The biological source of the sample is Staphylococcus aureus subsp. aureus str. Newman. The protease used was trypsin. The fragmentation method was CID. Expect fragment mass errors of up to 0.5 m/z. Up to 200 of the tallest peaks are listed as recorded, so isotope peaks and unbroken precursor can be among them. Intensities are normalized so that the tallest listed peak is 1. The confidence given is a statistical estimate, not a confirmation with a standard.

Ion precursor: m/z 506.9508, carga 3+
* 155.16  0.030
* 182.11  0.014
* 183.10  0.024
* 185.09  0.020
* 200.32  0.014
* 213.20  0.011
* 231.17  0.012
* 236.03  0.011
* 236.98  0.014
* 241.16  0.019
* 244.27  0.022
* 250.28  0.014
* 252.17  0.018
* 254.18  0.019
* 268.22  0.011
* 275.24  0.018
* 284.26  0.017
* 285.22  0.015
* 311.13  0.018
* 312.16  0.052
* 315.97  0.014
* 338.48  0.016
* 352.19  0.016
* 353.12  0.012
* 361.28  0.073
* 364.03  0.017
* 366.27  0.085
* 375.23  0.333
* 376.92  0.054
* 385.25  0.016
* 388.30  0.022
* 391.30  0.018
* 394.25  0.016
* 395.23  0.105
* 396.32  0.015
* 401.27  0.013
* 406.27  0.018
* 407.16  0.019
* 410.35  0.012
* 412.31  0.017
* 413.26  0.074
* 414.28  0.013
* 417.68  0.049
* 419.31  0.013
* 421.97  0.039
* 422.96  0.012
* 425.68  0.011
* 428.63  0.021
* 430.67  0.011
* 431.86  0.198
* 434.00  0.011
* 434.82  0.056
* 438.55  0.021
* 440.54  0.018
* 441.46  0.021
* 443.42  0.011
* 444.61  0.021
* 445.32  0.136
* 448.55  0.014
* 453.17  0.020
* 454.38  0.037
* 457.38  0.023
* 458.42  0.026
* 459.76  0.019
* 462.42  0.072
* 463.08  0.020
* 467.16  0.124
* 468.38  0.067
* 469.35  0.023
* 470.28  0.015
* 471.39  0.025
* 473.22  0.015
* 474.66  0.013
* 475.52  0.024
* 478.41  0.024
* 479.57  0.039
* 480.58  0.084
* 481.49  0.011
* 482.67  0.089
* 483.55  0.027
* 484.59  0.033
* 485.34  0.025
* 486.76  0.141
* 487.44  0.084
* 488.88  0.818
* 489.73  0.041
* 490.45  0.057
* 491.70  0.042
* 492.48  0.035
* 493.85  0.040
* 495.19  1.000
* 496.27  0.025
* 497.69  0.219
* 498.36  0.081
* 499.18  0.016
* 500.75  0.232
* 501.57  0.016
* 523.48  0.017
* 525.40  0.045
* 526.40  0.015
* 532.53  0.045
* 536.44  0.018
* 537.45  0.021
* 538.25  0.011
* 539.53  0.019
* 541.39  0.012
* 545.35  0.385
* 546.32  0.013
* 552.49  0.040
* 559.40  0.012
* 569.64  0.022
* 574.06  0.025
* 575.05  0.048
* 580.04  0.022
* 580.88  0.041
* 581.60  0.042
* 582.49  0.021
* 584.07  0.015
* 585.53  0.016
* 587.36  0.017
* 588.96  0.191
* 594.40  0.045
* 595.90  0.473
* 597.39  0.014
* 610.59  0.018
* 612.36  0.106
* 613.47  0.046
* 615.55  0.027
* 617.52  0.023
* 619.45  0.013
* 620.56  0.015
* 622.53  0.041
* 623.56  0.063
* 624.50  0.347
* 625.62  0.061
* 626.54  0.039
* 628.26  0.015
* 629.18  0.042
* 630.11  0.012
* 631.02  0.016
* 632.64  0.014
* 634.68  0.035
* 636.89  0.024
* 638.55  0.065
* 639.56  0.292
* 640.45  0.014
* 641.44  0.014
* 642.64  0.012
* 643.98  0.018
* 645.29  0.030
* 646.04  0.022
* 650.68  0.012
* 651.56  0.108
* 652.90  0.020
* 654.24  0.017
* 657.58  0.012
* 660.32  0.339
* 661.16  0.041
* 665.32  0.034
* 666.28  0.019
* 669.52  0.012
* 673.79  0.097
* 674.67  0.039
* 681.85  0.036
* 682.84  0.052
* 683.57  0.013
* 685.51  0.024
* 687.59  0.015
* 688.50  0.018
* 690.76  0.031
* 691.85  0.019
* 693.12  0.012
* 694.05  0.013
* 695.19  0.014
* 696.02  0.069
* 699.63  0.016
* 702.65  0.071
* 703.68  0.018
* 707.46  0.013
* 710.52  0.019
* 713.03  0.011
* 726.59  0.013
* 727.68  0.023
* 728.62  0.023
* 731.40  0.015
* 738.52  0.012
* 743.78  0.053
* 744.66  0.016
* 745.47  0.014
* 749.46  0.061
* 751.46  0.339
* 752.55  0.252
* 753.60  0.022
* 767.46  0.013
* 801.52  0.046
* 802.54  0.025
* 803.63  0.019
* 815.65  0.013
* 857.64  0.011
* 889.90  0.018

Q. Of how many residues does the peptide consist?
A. The peptide has 14 residues.

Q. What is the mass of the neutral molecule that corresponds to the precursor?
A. 1517.831 Da, the result of (m/z minus 1.00728) times 3.

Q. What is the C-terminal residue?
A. The residue is lysine (K).

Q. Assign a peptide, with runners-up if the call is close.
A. QAETLSHLSNLAVK[Label:13C(6)15N(2)], 99%

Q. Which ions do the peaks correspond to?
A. 488.88 [y9++]; 595.90 [y11++]; 545.35 [y10++]; 624.50 [b12-H2O++]; 660.32 [y12++]; 375.23 [b7-H2O++]; 639.56 [y6]; 431.86 [b8-H2O++]; 588.96 [b11-H2O++]; 445.32 [y8++]; 651.56 [y12-H2O++]; 612.36 [b6-H2O]; 673.79 [b13-H2O++]; 613.47 [b6-H2O iso1]; 155.16 [y1]; 640.45 [y6 iso1]

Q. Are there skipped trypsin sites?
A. Zero missed sites.

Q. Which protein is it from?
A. Uncharacterized protein (NWMN_0369, A0A0H3K690), residues 104 to 117.

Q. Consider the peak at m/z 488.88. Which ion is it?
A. What appears at m/z 488.88 is y9++, namely the last 9 residues (SHLSNLAVK), charge 2+.